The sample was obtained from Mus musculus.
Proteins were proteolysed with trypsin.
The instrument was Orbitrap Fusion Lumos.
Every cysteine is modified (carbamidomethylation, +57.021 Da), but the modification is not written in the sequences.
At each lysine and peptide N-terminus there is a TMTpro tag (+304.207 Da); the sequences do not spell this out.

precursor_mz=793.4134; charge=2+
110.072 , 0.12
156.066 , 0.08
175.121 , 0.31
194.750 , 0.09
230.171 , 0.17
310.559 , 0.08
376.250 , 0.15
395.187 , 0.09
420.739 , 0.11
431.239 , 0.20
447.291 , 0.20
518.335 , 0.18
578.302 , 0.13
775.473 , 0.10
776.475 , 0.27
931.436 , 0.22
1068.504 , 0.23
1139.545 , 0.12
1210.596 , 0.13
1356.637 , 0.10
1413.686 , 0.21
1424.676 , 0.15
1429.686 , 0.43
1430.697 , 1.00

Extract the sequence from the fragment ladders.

Given a precursor m/z of 793.4134 and a charge of 2+, the neutral mass equals 1584.812 Da.

y-ion series, C-terminus onward, starting at 19.018 (water plus a proton):
y1 175.121: +156.103 = R
y3 431.239: +256.118 = a mass that would fit Q + Q
y ion 931.436: +500.197 = a stretch that the mass alone does not identify
y ion 1068.504: +137.068 = H
y ion 1139.545: +71.041 = A
Final y -> MH+: 446.27 = a mass that would fit A + A, after taking off the terminal +304.21

Start at 1.007 (a proton) and follow the b series from the N-terminus:
b1 376.250: +375.243 = A with the terminal +304.21
b2 447.291: +71.041 = A
b3 518.335: +71.044 = A

Reading, N- to C-terminus: AAAH[500.197 Da][256.118 Da]R (unresolved stretches are given as masses).

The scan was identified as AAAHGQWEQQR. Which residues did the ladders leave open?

500.197 Da is GQWE, whose residues add up to 500.202.
256.118 Da is QQ, whose residues add up to 256.117.
The peptide's calculated mass is 1584.808 Da.

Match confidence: very strong, 99%
Interpreted peaks: {"immonium H": 110.07, "y1": 175.12, "b1": 376.25, "b6++": 420.74, "y3": 431.24, "b2": 447.29, "b3": 518.34, "b8++": 578.30, "y7": 931.44, "y8": 1068.50, "y9": 1139.55}